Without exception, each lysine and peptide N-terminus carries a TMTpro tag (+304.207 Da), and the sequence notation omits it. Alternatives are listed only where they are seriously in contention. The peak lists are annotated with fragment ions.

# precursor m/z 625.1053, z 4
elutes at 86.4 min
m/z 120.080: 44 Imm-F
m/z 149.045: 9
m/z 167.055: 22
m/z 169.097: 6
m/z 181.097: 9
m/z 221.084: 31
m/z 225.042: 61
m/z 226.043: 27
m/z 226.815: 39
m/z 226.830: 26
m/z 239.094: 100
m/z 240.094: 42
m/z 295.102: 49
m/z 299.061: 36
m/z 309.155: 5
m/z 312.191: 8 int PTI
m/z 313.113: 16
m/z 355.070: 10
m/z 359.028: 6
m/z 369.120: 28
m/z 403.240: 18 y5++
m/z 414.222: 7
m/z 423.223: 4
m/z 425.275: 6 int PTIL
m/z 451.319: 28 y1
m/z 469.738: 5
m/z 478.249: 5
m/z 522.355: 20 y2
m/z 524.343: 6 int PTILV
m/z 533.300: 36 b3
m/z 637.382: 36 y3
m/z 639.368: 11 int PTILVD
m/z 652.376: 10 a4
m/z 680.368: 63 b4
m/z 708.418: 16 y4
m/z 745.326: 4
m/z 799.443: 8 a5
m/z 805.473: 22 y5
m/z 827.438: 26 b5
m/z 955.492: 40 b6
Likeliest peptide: GGNFFQPTILVDVPAN(deam)AK
Estimated probability: 0.99
Lower-ranked matches: none in contention
Mods: deamidation on N16; Formula: C103[13C]14H183N23[15N]4O32; Backbone bonds with an ion: 9 of 17; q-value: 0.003; Observed mass: 2496.392 Da

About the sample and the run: For digestion, trypsin was used. Analysis was carried out on Orbitrap Fusion Lumos.